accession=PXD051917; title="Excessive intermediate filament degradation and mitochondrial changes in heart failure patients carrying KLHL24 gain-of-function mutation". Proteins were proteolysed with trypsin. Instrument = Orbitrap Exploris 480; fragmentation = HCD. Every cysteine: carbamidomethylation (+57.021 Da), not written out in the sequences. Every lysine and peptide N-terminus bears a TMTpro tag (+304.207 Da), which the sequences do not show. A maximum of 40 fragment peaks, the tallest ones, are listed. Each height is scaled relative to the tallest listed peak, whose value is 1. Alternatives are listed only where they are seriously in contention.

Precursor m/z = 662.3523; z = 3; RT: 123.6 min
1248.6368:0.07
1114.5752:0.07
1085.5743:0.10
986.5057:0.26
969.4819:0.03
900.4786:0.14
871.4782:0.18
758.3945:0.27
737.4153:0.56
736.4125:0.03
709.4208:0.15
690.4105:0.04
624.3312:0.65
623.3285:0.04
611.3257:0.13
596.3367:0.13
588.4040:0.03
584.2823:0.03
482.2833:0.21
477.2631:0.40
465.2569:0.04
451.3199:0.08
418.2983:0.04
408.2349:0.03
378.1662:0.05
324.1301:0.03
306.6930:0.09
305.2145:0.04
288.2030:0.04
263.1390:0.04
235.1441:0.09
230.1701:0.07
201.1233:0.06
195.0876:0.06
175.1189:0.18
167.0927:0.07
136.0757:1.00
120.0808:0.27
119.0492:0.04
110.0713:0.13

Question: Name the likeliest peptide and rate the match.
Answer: GDFIYVDIFEGHLR (almost certain)

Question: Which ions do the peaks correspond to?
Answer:
- Imm-H, 110.0713
- Imm-F, 120.0808
- Imm-Y, 136.0757
- int(GH-28), 167.0927
- y1, 175.1189
- int(GH), 195.0876
- int(YV-28), 235.1441
- int(YV), 263.1390
- y2, 288.2030
- whole tag, 305.2145
- int(EGH), 324.1301
- int(YVD), 378.1662
- y3-17, 408.2349
- y4-17, 465.2569
- b2, 477.2631
- y4, 482.2833
- a3, 596.3367
- y5, 611.3257
- b3, 624.3312
- a4, 709.4208
- b4, 737.4153
- y6, 758.3945
- y7, 871.4782
- b5, 900.4786
- y8-17, 969.4819
- y8, 986.5057
- y9, 1085.5743
- b7, 1114.5752
- y10, 1248.6368

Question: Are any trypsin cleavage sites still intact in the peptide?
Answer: It has none.